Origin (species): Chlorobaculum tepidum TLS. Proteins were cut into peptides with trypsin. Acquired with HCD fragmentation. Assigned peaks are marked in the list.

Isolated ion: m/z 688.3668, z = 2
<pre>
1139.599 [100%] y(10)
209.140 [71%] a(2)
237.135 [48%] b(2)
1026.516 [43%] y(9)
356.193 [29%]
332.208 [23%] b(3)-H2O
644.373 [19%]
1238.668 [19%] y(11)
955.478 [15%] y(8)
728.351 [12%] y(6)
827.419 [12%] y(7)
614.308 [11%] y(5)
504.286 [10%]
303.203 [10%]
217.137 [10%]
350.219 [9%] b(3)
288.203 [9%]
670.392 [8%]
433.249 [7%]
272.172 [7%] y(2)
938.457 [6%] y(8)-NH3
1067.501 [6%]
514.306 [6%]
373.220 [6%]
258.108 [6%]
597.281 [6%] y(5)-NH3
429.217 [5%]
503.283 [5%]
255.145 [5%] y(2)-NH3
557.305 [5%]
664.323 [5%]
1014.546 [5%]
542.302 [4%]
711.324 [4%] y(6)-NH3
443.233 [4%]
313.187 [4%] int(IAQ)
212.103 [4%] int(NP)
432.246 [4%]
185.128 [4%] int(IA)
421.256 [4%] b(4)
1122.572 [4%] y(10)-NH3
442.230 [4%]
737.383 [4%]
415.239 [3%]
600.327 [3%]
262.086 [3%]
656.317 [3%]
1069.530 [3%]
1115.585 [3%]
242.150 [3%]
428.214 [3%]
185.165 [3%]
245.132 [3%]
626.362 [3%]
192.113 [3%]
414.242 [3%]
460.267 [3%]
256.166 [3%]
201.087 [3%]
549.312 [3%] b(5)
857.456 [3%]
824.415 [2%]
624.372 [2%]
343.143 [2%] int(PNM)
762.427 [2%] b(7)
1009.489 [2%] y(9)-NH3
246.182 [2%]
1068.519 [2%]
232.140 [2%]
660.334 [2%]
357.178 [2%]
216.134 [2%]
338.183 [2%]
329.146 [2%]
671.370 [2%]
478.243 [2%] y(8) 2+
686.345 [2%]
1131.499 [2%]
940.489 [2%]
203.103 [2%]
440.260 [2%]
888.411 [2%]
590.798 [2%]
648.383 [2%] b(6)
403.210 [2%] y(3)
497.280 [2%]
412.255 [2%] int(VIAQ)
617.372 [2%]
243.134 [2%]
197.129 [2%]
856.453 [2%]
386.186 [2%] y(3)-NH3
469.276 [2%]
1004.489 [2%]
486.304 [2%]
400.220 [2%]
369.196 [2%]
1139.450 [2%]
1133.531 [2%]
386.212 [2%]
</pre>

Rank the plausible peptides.
HVIAQVNPNMPR 99%